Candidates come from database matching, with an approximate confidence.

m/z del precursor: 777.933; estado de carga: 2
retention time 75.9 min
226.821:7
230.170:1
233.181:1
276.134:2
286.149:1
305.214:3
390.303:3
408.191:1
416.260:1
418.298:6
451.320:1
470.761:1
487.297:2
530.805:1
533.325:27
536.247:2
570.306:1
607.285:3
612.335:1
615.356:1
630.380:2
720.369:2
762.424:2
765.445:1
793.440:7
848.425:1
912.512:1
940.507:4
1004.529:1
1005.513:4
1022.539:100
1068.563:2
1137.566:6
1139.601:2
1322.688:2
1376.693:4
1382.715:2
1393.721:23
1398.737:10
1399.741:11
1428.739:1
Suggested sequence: (tmtpro)-LDPYFQALQR - very high
Modifications: a TMTpro tag on the N-terminus; Elemental formula: C66[13C]7H112N16[15N]2O19; Theoretical neutral mass: 1553.8527 Da; Matched intensity: 72%; Taxon: Bdellovibrio bacteriovorus; Observed mass: 1553.851 Da
Fragment matches:
416.260  y3
487.297  y4
615.356  y5
762.424  y6
1022.539  y8
1137.566  y9
418.298  b1
533.325  b2
630.380  b3
793.440  b4
940.507  b5
1068.563  b6
1139.601  b7
286.149  y2-NH3
1005.513  y8-NH3
390.303  a1
765.445  a4
912.512  a5
276.134  int(FQ)
408.191  int(PYF)
536.247  int(PYFQ)
607.285  int(PYFQA)
720.369  int(PYFQAL)
305.214  cleaved tag

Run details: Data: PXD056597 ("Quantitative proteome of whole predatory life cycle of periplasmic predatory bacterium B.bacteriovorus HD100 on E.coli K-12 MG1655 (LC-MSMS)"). Material from Bdellovibrio bacteriovorus HD100 was analysed. Sample details: strain: HD100 and K-12 MG1655; material: cell pellet; genotype: wild type; medium: Ca/HEPES buffer. The protease used was trypsin. Measurements were performed with Orbitrap Fusion Lumos as the instrument.